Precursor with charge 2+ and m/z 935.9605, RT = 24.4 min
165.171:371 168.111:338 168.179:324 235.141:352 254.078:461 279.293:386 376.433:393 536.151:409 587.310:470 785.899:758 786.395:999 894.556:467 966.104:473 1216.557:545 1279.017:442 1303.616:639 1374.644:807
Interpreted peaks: y6 587.31, y17^2 785.90, y17^2 isotope 786.40, y13 1216.56, y14 1303.62, y15 1374.64
Putative peptide: VSNPVASTGGVDAESPANAK
Assignment confidence: 0.90
Modifications: none; Formula: C77H127N23O31; Bond coverage: 5 of 19; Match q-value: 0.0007; Protein: Baseplate J-like protein (FEAC_09190, A0A0D8FY67); Position in protein: 425-444; Species: Ferrimicrobium acidiphilum

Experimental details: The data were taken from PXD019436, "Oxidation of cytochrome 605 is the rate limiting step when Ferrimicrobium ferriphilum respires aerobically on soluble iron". Taxonomy: Ferrimicrobium acidiphilum DSM 19497. The sample was digested using trypsin. Acquisition details: instrument Orbitrap Fusion, fragmentation HCD.